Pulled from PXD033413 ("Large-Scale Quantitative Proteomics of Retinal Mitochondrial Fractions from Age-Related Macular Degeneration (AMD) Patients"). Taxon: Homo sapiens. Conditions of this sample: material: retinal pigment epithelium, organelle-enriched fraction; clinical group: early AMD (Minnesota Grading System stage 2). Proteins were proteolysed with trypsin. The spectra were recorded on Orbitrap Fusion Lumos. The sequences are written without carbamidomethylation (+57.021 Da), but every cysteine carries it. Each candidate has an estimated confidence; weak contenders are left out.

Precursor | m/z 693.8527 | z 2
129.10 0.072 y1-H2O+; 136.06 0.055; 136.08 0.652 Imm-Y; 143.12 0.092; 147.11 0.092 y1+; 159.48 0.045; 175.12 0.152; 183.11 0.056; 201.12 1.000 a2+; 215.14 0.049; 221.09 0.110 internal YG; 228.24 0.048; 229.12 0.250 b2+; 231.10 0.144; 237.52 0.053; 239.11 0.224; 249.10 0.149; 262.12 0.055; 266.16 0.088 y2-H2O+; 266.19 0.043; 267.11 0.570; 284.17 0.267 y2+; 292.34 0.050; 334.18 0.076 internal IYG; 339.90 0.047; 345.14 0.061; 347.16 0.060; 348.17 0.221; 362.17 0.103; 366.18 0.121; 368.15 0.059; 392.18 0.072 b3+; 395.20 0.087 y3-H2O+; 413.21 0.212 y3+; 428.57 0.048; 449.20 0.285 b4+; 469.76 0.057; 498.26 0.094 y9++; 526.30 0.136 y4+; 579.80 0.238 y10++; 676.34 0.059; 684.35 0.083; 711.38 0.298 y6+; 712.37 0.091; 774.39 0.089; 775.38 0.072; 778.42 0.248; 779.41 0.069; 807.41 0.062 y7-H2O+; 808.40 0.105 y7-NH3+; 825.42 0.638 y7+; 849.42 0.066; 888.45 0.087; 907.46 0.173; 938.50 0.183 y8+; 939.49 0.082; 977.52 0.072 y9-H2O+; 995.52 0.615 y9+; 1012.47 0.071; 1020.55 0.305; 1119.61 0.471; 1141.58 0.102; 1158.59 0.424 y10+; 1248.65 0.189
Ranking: {"DIYGLNGQIEHK": 0.99}
Molecular formula: C61H95N17O20
Theoretical neutral mass: 1385.6939 Da
Mass error: -2.2 ppm
Intensity explained: 56%
Backbone bonds with an ion: 9 of 11
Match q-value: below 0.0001
Organism: Homo sapiens
Order taken from the database: D1-I2, G7-Q8
Likely interfering peptide: HEVLEGNVGYLR [z=2] - y1+ 175.12, b2+ 267.11, b3+ 366.18, y7+ 778.42, y8+ 907.46, y9+ 1020.55, y10+ 1119.61